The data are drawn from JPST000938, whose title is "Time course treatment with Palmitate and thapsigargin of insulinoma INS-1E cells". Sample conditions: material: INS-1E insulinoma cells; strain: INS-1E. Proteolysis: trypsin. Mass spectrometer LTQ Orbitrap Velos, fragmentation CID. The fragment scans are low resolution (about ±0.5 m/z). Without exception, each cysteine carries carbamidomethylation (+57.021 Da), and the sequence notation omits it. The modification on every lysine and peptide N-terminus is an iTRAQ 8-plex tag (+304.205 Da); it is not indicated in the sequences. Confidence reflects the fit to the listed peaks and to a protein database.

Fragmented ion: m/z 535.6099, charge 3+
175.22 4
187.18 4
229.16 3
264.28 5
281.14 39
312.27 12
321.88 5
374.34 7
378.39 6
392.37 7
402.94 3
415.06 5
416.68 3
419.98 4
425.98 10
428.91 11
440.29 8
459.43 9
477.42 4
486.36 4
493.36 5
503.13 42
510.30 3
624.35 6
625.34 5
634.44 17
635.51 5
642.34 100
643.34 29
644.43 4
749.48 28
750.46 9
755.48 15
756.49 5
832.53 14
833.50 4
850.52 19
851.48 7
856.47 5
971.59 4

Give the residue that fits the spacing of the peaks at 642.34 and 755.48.
That is a gap of 113.14, so it matches leucine or isoleucine (L/I) (residue mass 113.08).

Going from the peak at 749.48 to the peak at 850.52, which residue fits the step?
For a gap of 101.04, the match is threonine (T), with residue mass 101.05.

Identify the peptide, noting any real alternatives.
SELDTIDSQHR
Confidence: 99%

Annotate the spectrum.
y1 175.22; y2 312.27; y3 440.29; y4²⁺ 264.28; y5 642.34; y5²⁺ 321.88; y6 755.48; y6²⁺ 378.39; y7 856.47; y7²⁺ 428.91; y8 971.59; y8²⁺ 486.36; b1 392.37; b3 634.44; b4 749.48; b5 850.52; b5²⁺ 425.98; y4-NH3 510.30; y5-H2O 624.35; y8-H2O²⁺ 477.42; b5-H2O 832.53; a2 493.36; b3 13C 635.51; y5 13C 643.34; b4 13C 750.46; y6 13C 756.49; b5-H2O 13C 833.50; b5 13C 851.48

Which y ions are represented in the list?
y1, y2, y3, y4, y5, y6, y7 and y8.